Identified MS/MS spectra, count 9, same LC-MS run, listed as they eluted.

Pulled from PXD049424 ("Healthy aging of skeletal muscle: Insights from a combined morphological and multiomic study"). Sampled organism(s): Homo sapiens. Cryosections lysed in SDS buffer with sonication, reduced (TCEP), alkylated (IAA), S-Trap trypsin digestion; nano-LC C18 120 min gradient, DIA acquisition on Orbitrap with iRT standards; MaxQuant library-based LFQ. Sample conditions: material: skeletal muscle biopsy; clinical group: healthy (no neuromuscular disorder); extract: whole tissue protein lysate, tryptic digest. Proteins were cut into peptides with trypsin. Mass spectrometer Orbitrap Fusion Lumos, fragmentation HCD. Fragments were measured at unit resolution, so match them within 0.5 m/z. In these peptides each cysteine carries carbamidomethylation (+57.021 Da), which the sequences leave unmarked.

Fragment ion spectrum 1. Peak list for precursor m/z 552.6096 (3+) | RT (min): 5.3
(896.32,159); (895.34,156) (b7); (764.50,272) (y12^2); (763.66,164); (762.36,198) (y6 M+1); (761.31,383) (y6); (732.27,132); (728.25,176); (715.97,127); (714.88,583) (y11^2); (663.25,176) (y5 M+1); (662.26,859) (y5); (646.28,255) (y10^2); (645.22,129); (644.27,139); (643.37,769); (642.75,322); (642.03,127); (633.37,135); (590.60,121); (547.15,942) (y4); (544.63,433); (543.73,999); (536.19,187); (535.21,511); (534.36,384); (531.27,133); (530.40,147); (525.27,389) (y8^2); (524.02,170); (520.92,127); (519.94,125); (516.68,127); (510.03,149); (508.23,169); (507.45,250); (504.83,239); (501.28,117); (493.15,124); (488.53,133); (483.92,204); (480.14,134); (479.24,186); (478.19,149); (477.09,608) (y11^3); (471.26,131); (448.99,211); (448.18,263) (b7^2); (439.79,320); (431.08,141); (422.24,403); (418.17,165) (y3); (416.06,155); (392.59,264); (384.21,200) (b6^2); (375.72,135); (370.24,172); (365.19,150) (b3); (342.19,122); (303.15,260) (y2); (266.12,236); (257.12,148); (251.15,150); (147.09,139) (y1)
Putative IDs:
1) KVHLECQVDEDRK (confidence 99%)
Modifications: only the fixed ones; Matched intensity: 37%; Measured neutral mass: 1654.807 Da

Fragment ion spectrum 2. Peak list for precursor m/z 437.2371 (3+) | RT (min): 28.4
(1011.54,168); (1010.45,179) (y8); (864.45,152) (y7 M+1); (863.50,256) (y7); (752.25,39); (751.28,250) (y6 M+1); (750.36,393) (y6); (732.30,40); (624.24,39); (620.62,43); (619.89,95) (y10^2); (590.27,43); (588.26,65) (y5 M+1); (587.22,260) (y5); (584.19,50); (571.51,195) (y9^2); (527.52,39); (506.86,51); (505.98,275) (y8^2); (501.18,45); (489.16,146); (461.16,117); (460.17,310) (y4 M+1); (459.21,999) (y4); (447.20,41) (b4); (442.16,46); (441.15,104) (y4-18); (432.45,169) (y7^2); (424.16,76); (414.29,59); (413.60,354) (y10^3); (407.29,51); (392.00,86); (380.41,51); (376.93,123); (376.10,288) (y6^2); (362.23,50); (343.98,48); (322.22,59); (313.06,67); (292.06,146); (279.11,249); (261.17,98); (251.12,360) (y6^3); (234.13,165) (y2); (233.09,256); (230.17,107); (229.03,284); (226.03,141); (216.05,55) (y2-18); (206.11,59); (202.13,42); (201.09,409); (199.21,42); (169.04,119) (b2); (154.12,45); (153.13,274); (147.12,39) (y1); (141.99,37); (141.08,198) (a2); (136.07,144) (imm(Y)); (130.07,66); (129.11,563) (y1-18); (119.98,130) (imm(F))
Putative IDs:
1) APMFIYKPQSK (confidence 99%)
Modifications: none; Matched intensity: 62%; Measured neutral mass: 1308.689 Da

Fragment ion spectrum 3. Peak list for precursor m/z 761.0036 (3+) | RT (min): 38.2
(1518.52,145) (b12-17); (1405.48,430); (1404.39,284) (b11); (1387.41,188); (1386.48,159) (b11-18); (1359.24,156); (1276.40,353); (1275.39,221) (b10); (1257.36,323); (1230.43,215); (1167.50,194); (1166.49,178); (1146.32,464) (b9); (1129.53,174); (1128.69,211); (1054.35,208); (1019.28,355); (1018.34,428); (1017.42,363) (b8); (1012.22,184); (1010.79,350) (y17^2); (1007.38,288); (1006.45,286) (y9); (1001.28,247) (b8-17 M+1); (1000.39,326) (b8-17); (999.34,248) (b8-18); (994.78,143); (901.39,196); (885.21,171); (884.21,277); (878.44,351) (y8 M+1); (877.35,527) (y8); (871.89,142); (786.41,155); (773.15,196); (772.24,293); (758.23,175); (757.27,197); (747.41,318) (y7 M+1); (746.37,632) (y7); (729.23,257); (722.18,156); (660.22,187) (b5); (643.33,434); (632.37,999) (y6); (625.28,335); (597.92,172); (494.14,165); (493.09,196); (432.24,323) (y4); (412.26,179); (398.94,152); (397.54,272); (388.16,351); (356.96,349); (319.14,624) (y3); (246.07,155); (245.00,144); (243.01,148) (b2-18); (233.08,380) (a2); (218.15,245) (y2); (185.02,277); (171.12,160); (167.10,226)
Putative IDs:
1) EMNERLEDEEEMNAELTAK (confidence 99%)
Modifications: none; Matched intensity: 44%; Measured neutral mass: 2279.989 Da

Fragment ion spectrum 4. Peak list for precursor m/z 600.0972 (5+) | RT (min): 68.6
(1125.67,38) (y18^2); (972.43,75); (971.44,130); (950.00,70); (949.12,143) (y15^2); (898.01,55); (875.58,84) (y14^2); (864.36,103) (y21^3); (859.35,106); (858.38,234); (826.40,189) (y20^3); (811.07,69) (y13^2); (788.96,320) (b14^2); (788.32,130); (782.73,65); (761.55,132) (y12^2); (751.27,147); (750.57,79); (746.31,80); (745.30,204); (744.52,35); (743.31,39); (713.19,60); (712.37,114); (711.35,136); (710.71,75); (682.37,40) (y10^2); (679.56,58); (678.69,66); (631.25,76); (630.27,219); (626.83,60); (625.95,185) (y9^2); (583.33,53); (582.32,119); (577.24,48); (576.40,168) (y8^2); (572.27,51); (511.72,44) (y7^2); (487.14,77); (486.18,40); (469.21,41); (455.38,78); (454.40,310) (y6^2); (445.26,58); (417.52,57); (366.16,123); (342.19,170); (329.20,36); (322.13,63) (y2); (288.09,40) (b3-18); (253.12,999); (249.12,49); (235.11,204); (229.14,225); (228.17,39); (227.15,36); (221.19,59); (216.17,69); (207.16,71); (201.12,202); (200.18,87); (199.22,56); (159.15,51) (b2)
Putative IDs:
1) ASFTNIIDTHFEVTGLVEDHRYEFR (confidence 99%)
Modifications: none; Matched intensity: 27%; Measured neutral mass: 2995.450 Da

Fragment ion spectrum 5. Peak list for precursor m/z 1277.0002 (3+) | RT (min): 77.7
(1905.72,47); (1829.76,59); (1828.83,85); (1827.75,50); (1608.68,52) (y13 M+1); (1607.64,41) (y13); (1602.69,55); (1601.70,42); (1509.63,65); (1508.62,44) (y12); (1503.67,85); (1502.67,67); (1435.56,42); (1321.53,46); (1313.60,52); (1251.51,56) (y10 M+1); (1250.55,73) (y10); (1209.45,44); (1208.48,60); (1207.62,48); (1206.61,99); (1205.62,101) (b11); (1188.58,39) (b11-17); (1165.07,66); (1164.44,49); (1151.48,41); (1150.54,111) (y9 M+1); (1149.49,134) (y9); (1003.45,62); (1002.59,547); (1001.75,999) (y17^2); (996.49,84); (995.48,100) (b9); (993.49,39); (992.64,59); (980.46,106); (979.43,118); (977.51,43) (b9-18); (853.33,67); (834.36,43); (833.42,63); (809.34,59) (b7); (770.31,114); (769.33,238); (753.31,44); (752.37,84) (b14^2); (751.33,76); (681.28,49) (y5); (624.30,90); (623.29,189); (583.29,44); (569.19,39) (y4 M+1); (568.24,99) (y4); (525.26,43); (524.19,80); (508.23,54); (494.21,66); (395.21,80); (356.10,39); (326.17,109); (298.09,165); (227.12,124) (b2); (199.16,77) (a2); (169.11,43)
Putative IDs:
1) IIPEKEVSVPIPAEPEVPPAEVEETPEEIIYEEK (confidence 90%)
Modifications: none; Matched intensity: 38%; Measured neutral mass: 3827.979 Da

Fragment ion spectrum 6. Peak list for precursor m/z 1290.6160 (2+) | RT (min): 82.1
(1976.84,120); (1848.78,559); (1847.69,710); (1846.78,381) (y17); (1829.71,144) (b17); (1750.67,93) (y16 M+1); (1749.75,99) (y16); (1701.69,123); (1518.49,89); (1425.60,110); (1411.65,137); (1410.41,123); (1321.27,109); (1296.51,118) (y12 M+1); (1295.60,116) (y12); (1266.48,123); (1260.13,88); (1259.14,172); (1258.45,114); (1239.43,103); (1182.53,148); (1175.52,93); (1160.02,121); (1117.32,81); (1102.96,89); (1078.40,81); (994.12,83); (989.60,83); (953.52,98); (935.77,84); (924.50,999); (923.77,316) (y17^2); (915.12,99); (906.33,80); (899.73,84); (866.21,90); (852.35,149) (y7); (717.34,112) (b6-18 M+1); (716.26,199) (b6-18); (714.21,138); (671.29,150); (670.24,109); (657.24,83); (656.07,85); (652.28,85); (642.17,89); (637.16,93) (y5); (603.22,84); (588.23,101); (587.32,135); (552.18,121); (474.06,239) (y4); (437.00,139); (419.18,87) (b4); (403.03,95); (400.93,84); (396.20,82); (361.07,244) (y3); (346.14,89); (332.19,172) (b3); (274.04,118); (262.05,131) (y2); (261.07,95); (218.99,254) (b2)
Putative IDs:
1) AM(+15.99)LSWEPPLEDGGSEITNYIVDK (confidence 99%)
Modifications: oxidation on M2; Matched intensity: 30%; Measured neutral mass: 2579.217 Da

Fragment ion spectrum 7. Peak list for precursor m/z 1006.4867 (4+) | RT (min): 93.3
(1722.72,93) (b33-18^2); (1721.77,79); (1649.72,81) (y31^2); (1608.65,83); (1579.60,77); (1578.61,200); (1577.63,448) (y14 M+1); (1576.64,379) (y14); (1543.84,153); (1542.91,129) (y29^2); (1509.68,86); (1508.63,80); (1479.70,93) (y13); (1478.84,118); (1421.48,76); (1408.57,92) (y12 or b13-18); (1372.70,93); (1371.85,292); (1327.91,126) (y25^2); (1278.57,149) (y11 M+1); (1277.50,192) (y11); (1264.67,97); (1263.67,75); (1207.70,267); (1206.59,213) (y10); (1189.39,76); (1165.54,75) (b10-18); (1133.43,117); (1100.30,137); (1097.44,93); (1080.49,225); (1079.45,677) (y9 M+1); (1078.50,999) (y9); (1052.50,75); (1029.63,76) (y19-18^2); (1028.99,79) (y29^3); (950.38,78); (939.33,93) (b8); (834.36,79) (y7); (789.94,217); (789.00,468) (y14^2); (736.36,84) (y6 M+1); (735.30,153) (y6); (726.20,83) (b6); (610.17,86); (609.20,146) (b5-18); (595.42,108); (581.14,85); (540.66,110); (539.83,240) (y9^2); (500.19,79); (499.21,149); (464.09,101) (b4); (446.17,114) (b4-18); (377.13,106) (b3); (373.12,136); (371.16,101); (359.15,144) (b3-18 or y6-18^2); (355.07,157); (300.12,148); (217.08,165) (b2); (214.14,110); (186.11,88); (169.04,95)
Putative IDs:
1) DTCSYVNVEDVSGAISHLSLGEIPAMAQPFVSSEERK (confidence 90%)
Modifications: only the fixed ones; Matched intensity: 58%; Measured neutral mass: 4021.918 Da

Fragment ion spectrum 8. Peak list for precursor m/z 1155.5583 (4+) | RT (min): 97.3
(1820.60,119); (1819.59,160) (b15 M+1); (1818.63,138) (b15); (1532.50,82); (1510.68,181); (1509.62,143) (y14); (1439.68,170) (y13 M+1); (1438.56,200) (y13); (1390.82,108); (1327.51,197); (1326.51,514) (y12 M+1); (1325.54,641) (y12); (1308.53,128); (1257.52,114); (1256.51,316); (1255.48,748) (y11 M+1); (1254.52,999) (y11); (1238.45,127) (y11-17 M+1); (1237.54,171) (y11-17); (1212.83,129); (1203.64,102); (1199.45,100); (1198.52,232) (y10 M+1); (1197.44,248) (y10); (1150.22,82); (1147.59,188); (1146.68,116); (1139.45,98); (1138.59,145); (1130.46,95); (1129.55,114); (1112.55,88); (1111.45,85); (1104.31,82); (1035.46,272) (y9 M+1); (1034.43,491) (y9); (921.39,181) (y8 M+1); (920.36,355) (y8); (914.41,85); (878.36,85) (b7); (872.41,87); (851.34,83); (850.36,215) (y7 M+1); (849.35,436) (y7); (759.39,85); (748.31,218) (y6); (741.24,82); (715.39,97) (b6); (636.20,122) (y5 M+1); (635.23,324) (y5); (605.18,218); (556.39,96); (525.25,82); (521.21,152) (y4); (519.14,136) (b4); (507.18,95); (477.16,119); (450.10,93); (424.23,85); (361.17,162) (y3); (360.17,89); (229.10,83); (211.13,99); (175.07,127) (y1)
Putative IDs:
1) IYKNPVYEDFDFSEAPMFTQPLVNTYAIAGYNATLNCSVR (confidence 90%)
Modifications: only the fixed ones; Matched intensity: 65%; Measured neutral mass: 4618.204 Da

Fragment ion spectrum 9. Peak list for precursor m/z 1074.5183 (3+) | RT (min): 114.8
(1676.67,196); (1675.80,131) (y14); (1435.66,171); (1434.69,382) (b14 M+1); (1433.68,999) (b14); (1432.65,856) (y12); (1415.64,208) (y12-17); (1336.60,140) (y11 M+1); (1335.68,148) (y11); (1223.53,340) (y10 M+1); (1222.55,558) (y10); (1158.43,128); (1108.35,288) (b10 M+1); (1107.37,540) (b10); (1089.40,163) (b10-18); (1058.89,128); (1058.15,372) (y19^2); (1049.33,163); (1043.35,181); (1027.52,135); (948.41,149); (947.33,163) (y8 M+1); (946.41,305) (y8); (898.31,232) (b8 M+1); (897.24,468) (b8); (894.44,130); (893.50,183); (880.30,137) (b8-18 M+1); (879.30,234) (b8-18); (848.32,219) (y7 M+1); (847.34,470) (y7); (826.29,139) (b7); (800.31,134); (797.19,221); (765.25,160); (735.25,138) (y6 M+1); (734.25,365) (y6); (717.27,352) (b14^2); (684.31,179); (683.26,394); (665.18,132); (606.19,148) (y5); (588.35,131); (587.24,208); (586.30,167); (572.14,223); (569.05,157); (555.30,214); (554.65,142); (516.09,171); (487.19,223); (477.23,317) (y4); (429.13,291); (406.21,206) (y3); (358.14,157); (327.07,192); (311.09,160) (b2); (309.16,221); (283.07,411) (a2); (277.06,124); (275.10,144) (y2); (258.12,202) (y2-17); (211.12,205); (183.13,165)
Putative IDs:
1) M(+15.99)YPTDDSAPLPAGTLDQPLFEVIQEAMQK (confidence 99%)
Modifications: oxidation on M1; Matched intensity: 63%; Measured neutral mass: 3220.533 Da